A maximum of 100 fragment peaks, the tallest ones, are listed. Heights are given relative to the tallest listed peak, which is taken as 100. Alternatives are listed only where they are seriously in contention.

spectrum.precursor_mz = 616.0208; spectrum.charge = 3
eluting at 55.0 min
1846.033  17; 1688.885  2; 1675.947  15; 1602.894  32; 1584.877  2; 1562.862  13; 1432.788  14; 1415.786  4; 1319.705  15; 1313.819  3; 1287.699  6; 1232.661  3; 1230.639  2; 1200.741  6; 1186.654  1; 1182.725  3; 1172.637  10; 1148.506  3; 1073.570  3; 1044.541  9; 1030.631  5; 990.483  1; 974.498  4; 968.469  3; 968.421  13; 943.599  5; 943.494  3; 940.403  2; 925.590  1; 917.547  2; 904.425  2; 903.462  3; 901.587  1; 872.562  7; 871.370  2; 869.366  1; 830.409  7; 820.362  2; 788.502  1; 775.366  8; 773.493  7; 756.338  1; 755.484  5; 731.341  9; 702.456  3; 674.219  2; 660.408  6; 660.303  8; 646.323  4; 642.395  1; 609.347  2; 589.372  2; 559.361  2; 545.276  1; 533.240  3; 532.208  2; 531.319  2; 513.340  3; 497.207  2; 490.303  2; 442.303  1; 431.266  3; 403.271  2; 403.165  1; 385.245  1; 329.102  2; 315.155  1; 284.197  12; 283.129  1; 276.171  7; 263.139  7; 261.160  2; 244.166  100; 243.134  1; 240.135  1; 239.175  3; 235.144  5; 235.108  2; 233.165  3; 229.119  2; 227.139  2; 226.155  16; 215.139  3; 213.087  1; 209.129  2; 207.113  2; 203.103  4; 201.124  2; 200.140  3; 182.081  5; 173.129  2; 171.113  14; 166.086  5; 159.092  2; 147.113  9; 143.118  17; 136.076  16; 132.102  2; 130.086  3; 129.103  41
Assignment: AVIFKTIVAKEICADPK
Confidence: high, 99%
Mods: none
Calculated monoisotopic mass: 1845.0434 Da
Precursor mass error: -1.5 ppm
Cleavages seen: 13 of 16
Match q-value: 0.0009
Organism: Homo sapiens
Precursor neutral mass: 1845.041 Da
Residues whose order the peaks leave open: A1-V2, C13-D15
What each peak is: y2 (244.166); y1-H2O (129.103); b15 (1602.894); a2 (143.118); y2-H2O (226.155); y15 (1675.947); b2 (171.113); y14 (1562.862); b3 (284.197); y1 (147.113); y7 (775.366); int. FK (276.171); b8 (872.562); b7 (773.493); b6 (660.408); b11 (1200.741); y12 (1287.699); b9 (943.599); b7-H2O (755.484); y6 (646.323); y13 (1415.786); y9 (974.498); int. IF-CO (233.165); y5 (533.240); b12 (1313.819); int. TI (215.139); y1-NH3 (130.086); y10 (1073.570); int. AK (200.140); b4 (431.266); b11-H2O (1182.725); y8 (903.462); int. IFKT (490.303); a4 (403.271); b5 (559.361); b15-H2O (1584.877); y2-NH3 (227.139); int. IF (261.160); int. DP (213.087); int. EI (243.134); y6-NH3++ (315.155); int. KTIV (442.303); int. TIVA (385.245); int. ICAD (403.165); b6-H2O (642.395); y11 (1186.654); b9-H2O (925.590)

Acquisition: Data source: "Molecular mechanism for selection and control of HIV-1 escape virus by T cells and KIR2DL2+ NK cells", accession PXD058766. The study's record names Homo sapiens and Human immunodeficiency virus 1. Conditions of this sample: strain: CD4.221-C*12:02; material: B lymphoblastoid cells; treatment: HIV-1 NL4-3 PolV472A infection; genotype: virus Pol V472A mutant; time: 3 days post infection; extract: HLA class I peptides (W6/32 immunoprecipitation); fraction: even fraction pool. The peptides under study were measured in the absence of a protease digestion step. Mass spectrometer: Q Exactive HF.